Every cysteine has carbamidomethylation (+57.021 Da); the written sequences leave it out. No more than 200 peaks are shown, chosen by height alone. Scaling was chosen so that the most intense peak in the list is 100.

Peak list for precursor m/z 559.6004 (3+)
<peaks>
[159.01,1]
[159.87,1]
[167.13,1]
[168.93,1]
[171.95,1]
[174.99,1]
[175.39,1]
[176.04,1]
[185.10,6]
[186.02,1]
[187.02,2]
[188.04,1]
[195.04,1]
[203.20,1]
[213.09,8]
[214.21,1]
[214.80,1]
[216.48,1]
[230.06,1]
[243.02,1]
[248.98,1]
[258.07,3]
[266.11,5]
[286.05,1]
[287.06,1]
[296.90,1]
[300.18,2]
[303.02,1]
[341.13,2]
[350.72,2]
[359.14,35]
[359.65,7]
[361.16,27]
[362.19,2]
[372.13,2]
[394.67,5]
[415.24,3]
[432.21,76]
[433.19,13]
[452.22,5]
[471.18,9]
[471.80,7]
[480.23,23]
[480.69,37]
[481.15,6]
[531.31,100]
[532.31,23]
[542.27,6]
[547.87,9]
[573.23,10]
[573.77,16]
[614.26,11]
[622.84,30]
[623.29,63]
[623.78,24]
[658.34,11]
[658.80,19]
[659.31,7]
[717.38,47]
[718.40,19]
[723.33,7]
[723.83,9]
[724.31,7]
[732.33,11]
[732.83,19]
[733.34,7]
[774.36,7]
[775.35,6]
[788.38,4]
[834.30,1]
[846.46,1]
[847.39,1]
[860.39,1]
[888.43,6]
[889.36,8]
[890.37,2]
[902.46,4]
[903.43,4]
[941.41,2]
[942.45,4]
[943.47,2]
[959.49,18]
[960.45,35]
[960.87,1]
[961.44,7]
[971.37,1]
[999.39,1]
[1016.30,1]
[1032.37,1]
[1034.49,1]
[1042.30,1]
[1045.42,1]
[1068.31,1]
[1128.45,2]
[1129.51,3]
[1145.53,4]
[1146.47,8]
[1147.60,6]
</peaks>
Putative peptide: IVSDGN[Deamidated]GMNAWVAWR
Confidence in the match: fair, 75%
Runners-up: IVSDGNGMN[Deamidated]AWVAWR (speculative, 20%)
Localization is not certain.
Protein match: Lysozyme C (LYZ, P00698) | Taxon: Gallus gallus
Interpreted peaks (best match):
361.16	y2
432.21	y3
531.31	y4
266.11	y4^2+
717.38	y5
359.14	y5^2+
788.38	y6
394.67	y6^2+
902.46	y7
452.22	y7^2+
732.83	y13^2+
213.09	b2
775.35	b8
889.36	b9
960.45	b10
480.69	b10^2+
1146.47	b11
573.77	b11^2+
623.29	b12^2+
658.80	b13^2+
723.83	y13-H2O^2+
942.45	b10-H2O
471.80	b10-H2O^2+
1128.45	b11-H2O
1129.51	b11-NH3
614.26	b12-H2O^2+
185.10	a2
362.19	y2 13C
433.19	y3 13C
532.31	y4 13C
718.40	y5 13C
890.37	b9 13C
943.47	b10-H2O 13C
1147.60	b11 13C

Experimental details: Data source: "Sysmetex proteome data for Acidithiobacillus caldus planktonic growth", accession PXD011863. The sample was obtained from Acidithiobacillus caldus. Cells pelleted, proteins acetone-precipitated, urea/thiourea dissolved, reduced, alkylated, digested with LysC and trypsin, STAGE-tip cleanup; nanoUPLC HSS T3 C18, 180 min gradient, LTQ Orbitrap Elite positive mode, CID ion-trap MS/MS. Conditions of this sample: material: planktonic cells. The proteins were cleaved with trypsin. Spectra from LTQ Orbitrap Elite. Fragments were measured at unit resolution, so match them within 0.5 m/z.